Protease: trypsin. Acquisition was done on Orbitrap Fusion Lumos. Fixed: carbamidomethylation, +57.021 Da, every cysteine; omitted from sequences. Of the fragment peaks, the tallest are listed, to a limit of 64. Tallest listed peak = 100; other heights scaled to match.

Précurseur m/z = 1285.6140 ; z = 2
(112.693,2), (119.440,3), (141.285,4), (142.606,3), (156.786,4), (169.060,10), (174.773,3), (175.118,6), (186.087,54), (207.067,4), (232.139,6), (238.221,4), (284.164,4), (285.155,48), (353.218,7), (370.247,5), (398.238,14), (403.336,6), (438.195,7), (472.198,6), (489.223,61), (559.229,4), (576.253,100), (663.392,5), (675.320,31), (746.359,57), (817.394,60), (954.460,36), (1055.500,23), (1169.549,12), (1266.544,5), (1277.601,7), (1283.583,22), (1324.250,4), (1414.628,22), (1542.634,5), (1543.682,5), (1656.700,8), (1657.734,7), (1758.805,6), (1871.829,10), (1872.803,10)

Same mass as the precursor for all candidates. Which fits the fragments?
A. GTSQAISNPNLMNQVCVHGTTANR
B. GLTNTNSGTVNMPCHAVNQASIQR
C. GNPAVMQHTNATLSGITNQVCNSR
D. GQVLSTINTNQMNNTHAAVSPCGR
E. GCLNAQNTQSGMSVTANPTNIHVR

GQVLSTINTNQMNNTHAAVSPCGR, listed as D.

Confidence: firm
Peak labels: b2-17 169.06 | y1 175.12 | b2 186.09 | y2 232.14 | b3 285.16 | b4 398.24 | y4-17 472.20 | y4 489.22 | y5-17 559.23 | y5 576.25 | y6 675.32 | y7 746.36 | y8 817.39 | y9 954.46 | y10 1055.50 | y11 1169.55 | y12-17 1266.54 | y12 1283.58 | y13 1414.63 | y17 1871.83